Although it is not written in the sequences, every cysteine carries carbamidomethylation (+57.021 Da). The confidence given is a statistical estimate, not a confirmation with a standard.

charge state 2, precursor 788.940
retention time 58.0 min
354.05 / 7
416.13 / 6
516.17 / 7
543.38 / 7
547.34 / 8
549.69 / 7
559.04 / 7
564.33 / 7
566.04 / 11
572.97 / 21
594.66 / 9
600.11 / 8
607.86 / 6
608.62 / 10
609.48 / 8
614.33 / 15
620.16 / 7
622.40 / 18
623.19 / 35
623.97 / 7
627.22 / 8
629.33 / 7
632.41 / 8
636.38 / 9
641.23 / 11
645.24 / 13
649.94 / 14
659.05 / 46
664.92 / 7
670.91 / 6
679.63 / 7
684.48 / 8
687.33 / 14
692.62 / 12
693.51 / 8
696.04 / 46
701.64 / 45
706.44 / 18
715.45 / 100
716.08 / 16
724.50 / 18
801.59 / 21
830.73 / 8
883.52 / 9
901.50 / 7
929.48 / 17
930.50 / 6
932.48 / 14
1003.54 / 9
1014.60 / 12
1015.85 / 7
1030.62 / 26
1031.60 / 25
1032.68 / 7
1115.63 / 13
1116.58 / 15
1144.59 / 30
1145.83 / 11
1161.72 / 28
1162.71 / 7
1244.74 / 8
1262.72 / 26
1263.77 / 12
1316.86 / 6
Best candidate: GEKTMTKRVLTALE [very strong]
PTMs: none
Calculated monoisotopic mass: 1575.8654 Da
Cleavages seen: 10 of 13
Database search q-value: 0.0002
Organism: Schizosaccharomyces pombe
Order taken from the database: G1-E2, V9-L10, T11-A12
Labelled peaks:
354.05 / 7 <?>
416.13 / 6 <b4>
516.17 / 7 <?>
543.38 / 7 <?>
547.34 / 8 <b5>
549.69 / 7 <?>
559.04 / 7 <?>
564.33 / 7 <?>
566.04 / 11 <?>
572.97 / 21 <?>
594.66 / 9 <?>
600.11 / 8 <?>
607.86 / 6 <?>
608.62 / 10 <?>
609.48 / 8 <?>
614.33 / 15 <?>
620.16 / 7 <a6>
622.40 / 18 <?>
623.19 / 35 <b11 2+ or y11-H2O 2+>
623.97 / 7 <?>
627.22 / 8 <?>
629.33 / 7 <?>
632.41 / 8 <?>
636.38 / 9 <?>
641.23 / 11 <?>
645.24 / 13 <y6>
649.94 / 14 <?>
659.05 / 46 <b12 2+>
664.92 / 7 <?>
670.91 / 6 <?>
679.63 / 7 <?>
684.48 / 8 <?>
687.33 / 14 <?>
692.62 / 12 <?>
693.51 / 8 <?>
696.04 / 46 <y12 2+>
701.64 / 45 <?>
706.44 / 18 <?>
715.45 / 100 <b13 2+>
716.08 / 16 <?>
724.50 / 18 <?>
801.59 / 21 <y7>
830.73 / 8 <?>
883.52 / 9 <?>
901.50 / 7 <?>
929.48 / 17 <y8>
930.50 / 6 <y8 M+1>
932.48 / 14 <b8>
1003.54 / 9 <a9>
1014.60 / 12 <b9-NH3>
1015.85 / 7 <?>
1030.62 / 26 <y9>
1031.60 / 25 <?>
1032.68 / 7 <?>
1115.63 / 13 <?>
1116.58 / 15 <?>
1144.59 / 30 <b10>
1145.83 / 11 <?>
1161.72 / 28 <y10>
1162.71 / 7 <y10 M+1>
1244.74 / 8 <y11-H2O>
1262.72 / 26 <y11>
1263.77 / 12 <y11 M+1>
1316.86 / 6 <b12>

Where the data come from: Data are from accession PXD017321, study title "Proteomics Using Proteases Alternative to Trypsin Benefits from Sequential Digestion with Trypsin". The analysed material came from Schizosaccharomyces pombe OY26. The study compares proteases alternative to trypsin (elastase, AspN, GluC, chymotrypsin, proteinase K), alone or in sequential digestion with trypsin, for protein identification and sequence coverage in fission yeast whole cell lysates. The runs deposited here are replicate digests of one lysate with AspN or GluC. Conditions of this sample: strain: oy26; material: whole cell lysate; extract: in-gel digest with GluC. Proteolysis: Glu-C. Tandem mass spectra were obtained on LTQ Orbitrap Elite by means of CID fragmentation. Fragment masses are of low resolution, good to about 0.5 m/z.